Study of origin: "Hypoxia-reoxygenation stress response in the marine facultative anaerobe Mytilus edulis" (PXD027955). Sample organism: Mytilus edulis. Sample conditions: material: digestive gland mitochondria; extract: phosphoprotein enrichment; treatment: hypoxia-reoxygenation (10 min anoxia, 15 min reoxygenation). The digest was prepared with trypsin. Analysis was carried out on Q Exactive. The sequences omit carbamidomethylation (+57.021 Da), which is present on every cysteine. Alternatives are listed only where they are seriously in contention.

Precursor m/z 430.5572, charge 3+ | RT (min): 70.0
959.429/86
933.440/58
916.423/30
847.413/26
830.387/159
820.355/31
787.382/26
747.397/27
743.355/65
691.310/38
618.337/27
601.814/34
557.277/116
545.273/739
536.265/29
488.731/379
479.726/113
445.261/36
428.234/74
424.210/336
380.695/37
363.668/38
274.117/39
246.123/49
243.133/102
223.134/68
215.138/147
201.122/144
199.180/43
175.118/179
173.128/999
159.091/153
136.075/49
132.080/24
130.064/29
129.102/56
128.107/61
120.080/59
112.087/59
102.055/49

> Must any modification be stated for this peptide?
None.

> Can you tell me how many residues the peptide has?
Its length is 10 residues.

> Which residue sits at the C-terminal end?
It is arginine (R).

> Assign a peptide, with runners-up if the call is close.
SLIESWENRR
Assignment confidence: very high
Alternatives: none

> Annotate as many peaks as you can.
a2: 173.128
y8++: 545.273
y7++: 488.731
y6++: 424.210
y1: 175.118
y6-NH3: 830.387
W immonium: 159.091
IE-CO internal: 215.138
b2: 201.122
y4-NH3: 557.277
y7-H2O++: 479.726
IE internal: 243.133
y3-NH3: 428.234
y3++: 223.134
y5-NH3: 743.355
R-NH3 immonium: 112.087
E immonium: 102.055
SW-CO internal: 246.123
SW internal: 274.117
y5++: 380.695
y3: 445.261
y9++: 601.814
y8-H2O++: 536.265
y6: 847.413

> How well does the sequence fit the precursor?
Error -2.0 ppm vs. calculated m/z 430.5581.

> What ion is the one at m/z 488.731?
m/z 488.731 = y7++; the last 7 residues (ESWENRR), charge 2+.